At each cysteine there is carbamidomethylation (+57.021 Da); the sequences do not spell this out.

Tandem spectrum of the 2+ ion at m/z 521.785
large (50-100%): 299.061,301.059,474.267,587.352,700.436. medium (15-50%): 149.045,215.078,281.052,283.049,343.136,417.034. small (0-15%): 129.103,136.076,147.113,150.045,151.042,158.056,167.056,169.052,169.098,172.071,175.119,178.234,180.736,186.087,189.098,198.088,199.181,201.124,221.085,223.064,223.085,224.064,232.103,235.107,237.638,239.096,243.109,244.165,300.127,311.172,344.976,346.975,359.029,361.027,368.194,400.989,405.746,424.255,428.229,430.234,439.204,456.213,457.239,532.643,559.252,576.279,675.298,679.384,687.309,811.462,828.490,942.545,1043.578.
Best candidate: [Carbamyl]-GGGQIIPTTR (0.90)
Mods: carbamylation on the N-terminus
Formula: C43H75N15O15
Monoisotopic mass: 1041.5567 Da
Matched intensity: 47%
Cleavages seen: 7 of 9
Stretches of unproven order: P7-T9
Marked peaks: 158.056: b2 | 175.119: y1 | 186.087: internal GQ | 215.078: b3 | 243.109: internal GGQ | 343.136: b4 | 405.746: y7-H2O(2+) | 457.239: y4-NH3 | 474.267: y4 | 587.352: y5 | 700.436: y6 | 811.462: y7-NH3 | 828.490: y7 | 942.545: y9

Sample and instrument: Species in the dataset: Spodoptera frugiperda and Trichoplusia ni. Recorded for this sample: strain: High Five; material: cells; extract: tryptic peptides, high pH reversed-phase prefractionated; method: MaxQuant Andromeda peak list, HCD FTMS. The proteins had been digested by trypsin. Where isotope peaks gave a fragment's charge, it was converted to its singly charged m/z.